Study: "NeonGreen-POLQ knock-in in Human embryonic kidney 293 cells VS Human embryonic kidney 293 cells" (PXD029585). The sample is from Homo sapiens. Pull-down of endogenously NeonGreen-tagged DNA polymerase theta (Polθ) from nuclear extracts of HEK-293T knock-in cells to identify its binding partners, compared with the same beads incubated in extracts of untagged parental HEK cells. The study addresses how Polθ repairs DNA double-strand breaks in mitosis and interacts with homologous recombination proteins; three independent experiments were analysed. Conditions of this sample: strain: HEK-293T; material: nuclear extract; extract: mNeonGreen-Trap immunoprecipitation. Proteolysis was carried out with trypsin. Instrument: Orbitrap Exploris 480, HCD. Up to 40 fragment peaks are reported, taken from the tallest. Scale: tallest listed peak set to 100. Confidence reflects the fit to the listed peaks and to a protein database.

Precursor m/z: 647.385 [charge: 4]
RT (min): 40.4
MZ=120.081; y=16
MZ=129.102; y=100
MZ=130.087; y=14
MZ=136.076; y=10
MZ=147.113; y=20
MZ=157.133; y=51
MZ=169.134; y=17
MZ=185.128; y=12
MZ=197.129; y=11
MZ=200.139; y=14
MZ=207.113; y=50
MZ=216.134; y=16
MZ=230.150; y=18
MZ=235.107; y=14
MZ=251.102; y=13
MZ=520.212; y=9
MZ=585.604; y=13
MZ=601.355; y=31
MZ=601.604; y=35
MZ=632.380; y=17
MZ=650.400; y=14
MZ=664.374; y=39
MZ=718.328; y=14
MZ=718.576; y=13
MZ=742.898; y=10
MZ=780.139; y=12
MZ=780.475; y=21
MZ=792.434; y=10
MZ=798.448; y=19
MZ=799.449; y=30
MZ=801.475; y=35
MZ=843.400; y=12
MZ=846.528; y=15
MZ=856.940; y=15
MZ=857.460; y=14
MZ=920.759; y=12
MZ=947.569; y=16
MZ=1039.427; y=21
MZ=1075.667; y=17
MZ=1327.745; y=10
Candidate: AIPVTRPVPVTKPVTVSRPM[Oxidation]PVTK
Match confidence: 60%
Fragment annotation: y1 147.113, y12 1327.745, y12^2 664.374, y22^3 801.475, y22^4 601.355, b2 185.128, y1-18 129.102, y1-17 130.087, y2-18 230.150, y7-64 780.475, a2 157.133, internal PVTRPV 650.400, y22^4+i 601.604